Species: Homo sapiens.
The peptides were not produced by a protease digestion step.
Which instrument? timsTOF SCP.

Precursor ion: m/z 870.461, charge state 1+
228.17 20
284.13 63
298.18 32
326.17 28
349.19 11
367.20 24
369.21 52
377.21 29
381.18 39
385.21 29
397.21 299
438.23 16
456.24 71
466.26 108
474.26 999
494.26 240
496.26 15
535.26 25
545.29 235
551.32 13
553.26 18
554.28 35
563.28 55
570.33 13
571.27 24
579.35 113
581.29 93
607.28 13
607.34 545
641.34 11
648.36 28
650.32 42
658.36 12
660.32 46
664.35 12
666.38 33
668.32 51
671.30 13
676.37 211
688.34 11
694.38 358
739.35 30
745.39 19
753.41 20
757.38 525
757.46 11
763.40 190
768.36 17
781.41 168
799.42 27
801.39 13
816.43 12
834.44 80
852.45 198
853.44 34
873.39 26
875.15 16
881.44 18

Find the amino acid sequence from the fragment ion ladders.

With a charge of 1+, the precursor at m/z 870.461 amounts to 869.454 Da as a neutral molecule.

y series, C-terminal residue first, counted from water plus a proton (19.018):
y(n) 377.21: +358.19 = residues left unassigned
y(n) 474.26: +97.05 = P
y(n) 545.29: +71.03 = A
y(n) 660.32: +115.03 = D
y(n) 757.38: +97.06 = P
How far from the last y ion to MH+? 113.08 = L/I

Starting from a proton (1.007), the b series reads from the N-terminus:
b(n) 326.17: +325.16 = residues left unassigned
b(n) 397.21: +71.04 = A
b(n) 494.26: +97.05 = P
b(n) 607.34: +113.08 = L/I
b(n) 694.38: +87.04 = S
b(n) 781.41: +87.03 = S
Last b ion to whole peptide (MH+, less water): 71.04 = A

Result: IPDAPLSSA, 869.449 Da (calculated). Telling L from I takes more than these masses.

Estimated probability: 0.98
Annotation: internal-PDA 284.13 | a3 298.18 | b3 326.17 | a4 369.21 | y4 377.21 | internal-PDAP 381.18 | internal-PLSS 385.21 | b4 397.21 | y5-H2O 456.24 | a5 466.26 | y5 474.26 | b5 494.26 | y6 545.29 | a6 579.35 | internal-PDAPLS 581.29 | b6 607.34 | y7 660.32 | a7 666.38 | b7-H2O 676.37 | b7 694.38 | y8-H2O 739.35 | a8 753.41 | y8 757.38 | b8-H2O 763.40 | b8 781.41 | prec-H2O 852.45 | prec-NH3 853.44